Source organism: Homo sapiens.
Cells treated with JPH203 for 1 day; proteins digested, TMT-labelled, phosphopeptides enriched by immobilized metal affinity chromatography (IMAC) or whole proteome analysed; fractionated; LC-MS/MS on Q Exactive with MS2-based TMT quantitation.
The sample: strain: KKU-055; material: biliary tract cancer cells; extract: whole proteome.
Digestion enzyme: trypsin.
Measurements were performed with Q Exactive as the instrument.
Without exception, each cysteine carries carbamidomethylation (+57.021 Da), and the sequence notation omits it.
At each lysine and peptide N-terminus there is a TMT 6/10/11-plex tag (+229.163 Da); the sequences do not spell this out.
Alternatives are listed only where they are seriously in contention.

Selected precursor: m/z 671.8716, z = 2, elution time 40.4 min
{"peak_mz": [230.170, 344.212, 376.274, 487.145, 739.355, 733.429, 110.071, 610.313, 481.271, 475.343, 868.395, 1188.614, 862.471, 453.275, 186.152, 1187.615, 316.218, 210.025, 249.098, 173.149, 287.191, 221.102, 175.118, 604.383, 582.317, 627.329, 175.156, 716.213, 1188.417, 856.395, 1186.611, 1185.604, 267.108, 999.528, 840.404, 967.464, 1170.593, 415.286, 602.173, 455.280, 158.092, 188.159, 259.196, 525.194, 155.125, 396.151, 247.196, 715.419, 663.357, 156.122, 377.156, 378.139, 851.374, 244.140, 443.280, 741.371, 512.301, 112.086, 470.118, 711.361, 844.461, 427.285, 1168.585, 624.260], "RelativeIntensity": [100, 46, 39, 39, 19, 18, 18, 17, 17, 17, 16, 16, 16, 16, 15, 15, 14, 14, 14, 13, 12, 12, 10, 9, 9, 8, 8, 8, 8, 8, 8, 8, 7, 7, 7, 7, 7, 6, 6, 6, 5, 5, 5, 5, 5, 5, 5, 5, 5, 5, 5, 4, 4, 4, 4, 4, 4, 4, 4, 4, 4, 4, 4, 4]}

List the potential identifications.
NHEEEVK
Confidence in the match: 99%

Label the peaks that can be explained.
imm H 110.07
tag ion 230.17
internal HE-H2O 249.10
internal HE 267.11
a1 316.22
b1 344.21
y1 376.27
internal HEE-H2O 378.14
internal HEE 396.15
a2 453.28
y2 475.34
b2 481.27
internal HEEE 525.19
a3 582.32
y3 604.38
b3 610.31
precursor-NH3++ 663.36
a4 711.36
y4-H2O 715.42
y4 733.43
b4 739.36
a5 840.40
y5-H2O 844.46
b5-NH3 851.37
y5 862.47
b5 868.40
b6 967.46
y6 999.53